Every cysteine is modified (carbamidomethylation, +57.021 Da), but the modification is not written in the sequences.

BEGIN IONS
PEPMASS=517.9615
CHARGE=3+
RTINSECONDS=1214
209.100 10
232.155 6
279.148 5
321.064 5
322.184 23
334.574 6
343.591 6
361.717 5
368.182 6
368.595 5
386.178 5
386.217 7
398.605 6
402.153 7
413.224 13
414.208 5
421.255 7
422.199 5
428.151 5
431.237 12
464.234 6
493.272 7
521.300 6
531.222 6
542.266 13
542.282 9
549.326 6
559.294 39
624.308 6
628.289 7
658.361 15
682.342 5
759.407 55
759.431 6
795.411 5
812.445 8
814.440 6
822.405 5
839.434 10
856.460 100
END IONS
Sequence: AHIVFKPTVQQQR
Est. probability: 99%
Modified residues: none
Monoisotopic mass: 1550.8681 Da
Precursor error: -3.5 ppm
Share of listed intensity explained: 64%
Bond coverage: 8 of 12
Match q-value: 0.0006
From protein: Inter-alpha-trypsin inhibitor heavy chain H2-like isoform X1 (LOC113048235, A0A6P6K1H3)
Neutral mass: 1550.863 Da
Marked peaks:
- b2, 209.100
- b3, 322.184
- y3-H2O, 413.224
- y3-NH3, 414.208
- b4, 421.255
- y3, 431.237
- y4-NH3, 542.266
- y4, 559.294
- y5, 658.361
- y6, 759.407
- y7-NH3, 839.434
- y7, 856.460

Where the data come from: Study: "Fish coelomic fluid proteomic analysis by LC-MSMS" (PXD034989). Digestion protease: trypsin. The experiment used timsTOF Pro as its mass spectrometer.